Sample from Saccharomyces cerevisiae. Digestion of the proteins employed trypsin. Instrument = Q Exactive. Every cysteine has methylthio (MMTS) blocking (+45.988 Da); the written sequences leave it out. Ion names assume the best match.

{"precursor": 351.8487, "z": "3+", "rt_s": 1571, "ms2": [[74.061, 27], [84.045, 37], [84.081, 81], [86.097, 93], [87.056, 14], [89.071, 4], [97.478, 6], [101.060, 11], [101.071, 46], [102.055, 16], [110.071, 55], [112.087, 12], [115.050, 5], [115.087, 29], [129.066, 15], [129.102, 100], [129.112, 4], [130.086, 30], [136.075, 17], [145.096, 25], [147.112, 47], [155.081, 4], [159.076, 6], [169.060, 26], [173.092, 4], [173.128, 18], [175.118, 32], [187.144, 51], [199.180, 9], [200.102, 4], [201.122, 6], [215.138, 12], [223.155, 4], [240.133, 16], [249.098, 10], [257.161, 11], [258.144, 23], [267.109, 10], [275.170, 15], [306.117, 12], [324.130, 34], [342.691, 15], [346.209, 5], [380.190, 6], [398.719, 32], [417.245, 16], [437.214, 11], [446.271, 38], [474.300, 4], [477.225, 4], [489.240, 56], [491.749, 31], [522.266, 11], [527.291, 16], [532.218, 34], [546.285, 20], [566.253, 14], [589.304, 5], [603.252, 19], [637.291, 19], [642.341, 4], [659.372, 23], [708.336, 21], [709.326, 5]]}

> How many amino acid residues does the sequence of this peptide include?
10 amino acid residues.

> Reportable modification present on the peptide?
No, none.

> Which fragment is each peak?
| m/z | ion |
|---|---|
| 129.102 | y1-H2O |
| 86.097 | L/I immonium |
| 84.081 | K-NH3 immonium |
| 110.071 | H immonium |
| 147.112 | y1 |
| 101.071 | a2 |
| 84.045 | E-H2O immonium |
| 324.130 | int(GEH) |
| 398.719 | y7 2+ |
| 491.749 | y9 2+ |
| 130.086 | y1-NH3 |
| 74.061 | y1 2+ |
| 258.144 | y2-NH3 |
| 659.372 | y6 |
| 708.336 | b7 |
| 546.285 | y5 |
| 637.291 | b6 |
| 102.055 | E immonium |
| 417.245 | y4 |
| 275.170 | y2 |
| 129.066 | b2 |
| 306.117 | int(GEH-H2O) |
| 437.214 | int(GEHL) |
| 257.161 | y2-H2O |
| 380.190 | int(EHL) |
| 346.209 | y3 |
| 642.341 | y6-NH3 |

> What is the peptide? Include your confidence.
{"AGEHLEAAQK": "almost certain, 99%"}

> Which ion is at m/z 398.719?
Peak at m/z 398.719, assigned y7 2+: the last 7 residues (HLEAAQK), charge 2+.